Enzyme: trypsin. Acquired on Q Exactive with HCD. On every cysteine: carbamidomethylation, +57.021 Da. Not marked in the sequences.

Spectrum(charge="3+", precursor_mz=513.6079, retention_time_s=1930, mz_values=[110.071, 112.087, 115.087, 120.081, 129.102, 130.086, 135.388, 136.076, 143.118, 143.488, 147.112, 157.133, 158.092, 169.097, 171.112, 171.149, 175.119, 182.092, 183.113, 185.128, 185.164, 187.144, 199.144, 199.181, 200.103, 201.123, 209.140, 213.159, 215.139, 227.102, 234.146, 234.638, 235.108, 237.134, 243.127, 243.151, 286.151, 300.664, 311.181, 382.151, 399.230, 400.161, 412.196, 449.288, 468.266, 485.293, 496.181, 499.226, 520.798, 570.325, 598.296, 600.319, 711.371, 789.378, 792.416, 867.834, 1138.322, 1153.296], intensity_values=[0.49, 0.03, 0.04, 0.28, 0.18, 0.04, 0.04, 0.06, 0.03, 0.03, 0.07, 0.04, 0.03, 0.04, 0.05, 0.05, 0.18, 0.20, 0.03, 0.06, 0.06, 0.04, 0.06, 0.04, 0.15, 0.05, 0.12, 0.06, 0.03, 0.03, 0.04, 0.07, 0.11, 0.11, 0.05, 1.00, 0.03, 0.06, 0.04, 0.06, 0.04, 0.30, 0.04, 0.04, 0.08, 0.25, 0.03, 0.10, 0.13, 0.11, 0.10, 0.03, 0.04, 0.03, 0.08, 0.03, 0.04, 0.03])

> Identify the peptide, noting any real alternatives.
DFHVVILDDPGRR
Est. probability: 99%

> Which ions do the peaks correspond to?
243.15 is y4++ | 110.07 is H immonium | 400.16 is b3 | 120.08 is F immonium | 485.29 is y4 | 175.12 is y1 | 520.80 is y9++ | 209.14 is HV-CO internal | 235.11 is a2 | 237.13 is HV internal | 570.33 is y10++ | 499.23 is b4 | 598.30 is b5 | 468.27 is y4-NH3 | 234.64 is y4-NH3++ | 199.14 is VV internal | 185.16 is VI-CO internal | 300.66 is y5++ | 382.15 is b3-H2O | 213.16 is VI internal | 171.15 is VV-CO internal | 711.37 is b6 | 311.18 is PGR internal | 449.29 is HVVI internal | 600.32 is y5 | 112.09 is R-NH3 immonium | 158.09 is y1-NH3

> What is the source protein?
Putative iron-sulfur cluster-binding protein (HMP0721_2473, E6MKD7, Pseudoramibacter alactolyticus), residues 294 to 306.

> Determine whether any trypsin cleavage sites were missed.
Cleavage did not occur after R12; the total is 1.

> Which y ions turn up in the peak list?
y1, y4, y5, y9 and y10.

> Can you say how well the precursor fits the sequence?
Referenced to the computed m/z of 513.6073, the error is +1.1 ppm.